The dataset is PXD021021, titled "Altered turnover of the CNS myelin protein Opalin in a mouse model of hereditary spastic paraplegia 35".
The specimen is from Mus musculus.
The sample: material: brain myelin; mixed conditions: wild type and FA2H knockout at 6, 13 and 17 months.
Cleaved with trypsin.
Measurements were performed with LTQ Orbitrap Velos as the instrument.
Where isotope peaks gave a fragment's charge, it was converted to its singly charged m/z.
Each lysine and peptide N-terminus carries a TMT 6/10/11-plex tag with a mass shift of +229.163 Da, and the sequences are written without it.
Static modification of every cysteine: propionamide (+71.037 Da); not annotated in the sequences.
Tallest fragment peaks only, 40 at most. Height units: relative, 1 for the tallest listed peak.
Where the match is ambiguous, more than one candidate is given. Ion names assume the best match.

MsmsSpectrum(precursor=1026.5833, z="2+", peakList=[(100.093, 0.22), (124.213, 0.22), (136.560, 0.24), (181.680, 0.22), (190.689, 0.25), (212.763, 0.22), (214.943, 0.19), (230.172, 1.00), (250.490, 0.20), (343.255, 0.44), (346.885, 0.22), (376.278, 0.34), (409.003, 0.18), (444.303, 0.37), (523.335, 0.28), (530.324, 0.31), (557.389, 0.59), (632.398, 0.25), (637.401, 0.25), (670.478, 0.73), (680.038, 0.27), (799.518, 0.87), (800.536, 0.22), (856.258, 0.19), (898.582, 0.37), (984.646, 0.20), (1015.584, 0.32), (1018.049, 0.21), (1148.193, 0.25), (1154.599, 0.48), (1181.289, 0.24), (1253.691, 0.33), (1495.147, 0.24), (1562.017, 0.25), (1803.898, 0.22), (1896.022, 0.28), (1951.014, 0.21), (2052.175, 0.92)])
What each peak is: 376.278 y1 +K, 1154.599 y9, 343.255 b1 +L, 444.303 b2 +T, 557.389 b3 +L, 670.478 b4 +L, 799.518 b5 +E, 898.582 b6 +V, 2052.175 precursor, 230.172 tag ion
Suggested sequence: LTLLEVGCGTGANFK
Chance of being right: 0.99
Modifications: only the fixed ones; Calculated monoisotopic mass: 2051.1491 Da; Intensity explained: 48%; Observed mass: 2051.152 Da